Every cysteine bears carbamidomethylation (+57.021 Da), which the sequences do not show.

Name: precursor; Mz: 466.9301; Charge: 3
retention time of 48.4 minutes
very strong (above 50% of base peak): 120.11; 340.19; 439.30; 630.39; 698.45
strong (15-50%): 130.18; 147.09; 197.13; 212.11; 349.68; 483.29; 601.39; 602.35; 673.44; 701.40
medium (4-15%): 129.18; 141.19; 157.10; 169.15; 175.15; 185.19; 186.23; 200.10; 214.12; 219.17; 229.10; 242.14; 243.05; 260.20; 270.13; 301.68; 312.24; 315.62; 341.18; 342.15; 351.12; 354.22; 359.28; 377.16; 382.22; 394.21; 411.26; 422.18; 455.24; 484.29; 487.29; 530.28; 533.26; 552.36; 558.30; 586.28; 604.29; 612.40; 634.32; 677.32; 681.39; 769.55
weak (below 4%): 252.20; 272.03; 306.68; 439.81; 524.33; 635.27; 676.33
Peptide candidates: {"GRPATFAPNQVIK": "99%"}
Molecular formula: C63H103N19O17 | Theoretical neutral mass: 1397.7779 Da | Precursor mass error: -6.8 ppm | Share of listed intensity explained: 52% | Bonds covered: 10 of 12 | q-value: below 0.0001 | From protein: peptidylprolyl isomerase (AB1Y20_008117, A0AB34IUI5) | Position in protein: 87-99 | Species: Prymnesium parvum | Observed mass: 1397.768 Da
Fragment annotation: 147.09: y1, 260.20: y2, 359.28: y3, 487.29: y4, 601.39: y5, 698.45: y6, 349.68: y6^2+, 769.55: y7, 214.12: b2, 382.22: b4, 483.29: b5, 630.39: b6, 701.40: b7, 129.18: y1-H2O, 130.18: y1-NH3, 197.13: b2-NH3, 120.11: immonium F, 484.29: b5 isotope

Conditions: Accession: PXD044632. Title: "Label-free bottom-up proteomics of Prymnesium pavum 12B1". Sampled organism(s): Prymnesium parvum. Sample details: strain: 12B1; material: lyophilized cell pellet; extract: tryptic peptides (urea/SDS lysate). The digesting enzyme was trypsin. Peptides were fragmented with HCD and the spectra were recorded on Orbitrap Fusion. Expect fragment mass errors of up to 0.5 m/z.